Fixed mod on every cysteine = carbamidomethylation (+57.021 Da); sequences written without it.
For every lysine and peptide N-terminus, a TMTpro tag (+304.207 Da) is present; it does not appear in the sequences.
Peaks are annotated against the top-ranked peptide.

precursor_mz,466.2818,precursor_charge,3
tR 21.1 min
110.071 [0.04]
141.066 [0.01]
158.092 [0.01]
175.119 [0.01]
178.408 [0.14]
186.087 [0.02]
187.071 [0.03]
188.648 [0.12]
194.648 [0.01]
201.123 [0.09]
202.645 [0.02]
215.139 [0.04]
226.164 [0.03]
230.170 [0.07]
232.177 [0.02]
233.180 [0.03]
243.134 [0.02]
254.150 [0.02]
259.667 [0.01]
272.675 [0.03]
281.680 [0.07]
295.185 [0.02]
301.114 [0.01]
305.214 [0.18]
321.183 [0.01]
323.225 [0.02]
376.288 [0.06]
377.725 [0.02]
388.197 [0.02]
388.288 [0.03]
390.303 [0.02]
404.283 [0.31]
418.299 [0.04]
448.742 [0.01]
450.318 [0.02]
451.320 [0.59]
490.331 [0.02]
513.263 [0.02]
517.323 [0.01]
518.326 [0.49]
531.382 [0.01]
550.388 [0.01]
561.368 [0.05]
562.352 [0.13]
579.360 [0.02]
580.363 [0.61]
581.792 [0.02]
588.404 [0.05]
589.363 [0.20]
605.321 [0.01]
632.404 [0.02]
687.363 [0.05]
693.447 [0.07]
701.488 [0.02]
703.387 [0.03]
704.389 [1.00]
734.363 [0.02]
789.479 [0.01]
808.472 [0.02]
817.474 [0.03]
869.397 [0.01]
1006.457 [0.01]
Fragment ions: b4 704.389, y2 580.363, y1 451.320, b2 518.326, b1 404.283, b3 589.363, cleaved tag 305.214, y2-H2O 562.352, y3 693.447, y2-H2O 2+ 281.680, a1 376.288, a3 561.368, b4-NH3 687.363, IE-CO internal 215.139, AD internal 187.071, b5 817.474, y1 2+ 226.164, a2 490.331, IE internal 243.134, NA internal 186.087, y4 808.472, a5 789.479, NAD internal 301.114, NA-CO internal 158.092
Peptide: VNADIEK
Assignment confidence: 99%
Calculated monoisotopic mass: 1395.8219 Da
Intensity explained: 78%
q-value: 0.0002
Protein match: Sterol-4-alpha-carboxylate 3-dehydrogenase, decarboxylating (NSDHL, Q15738)
Observed mass: 1395.824 Da
Order not fixed by the main ion series: none

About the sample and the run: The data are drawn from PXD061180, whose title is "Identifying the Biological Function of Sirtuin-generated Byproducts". Organism(s): Homo sapiens. The digest was prepared with trypsin. Fragmentation: HCD; instrument: Orbitrap Fusion Lumos.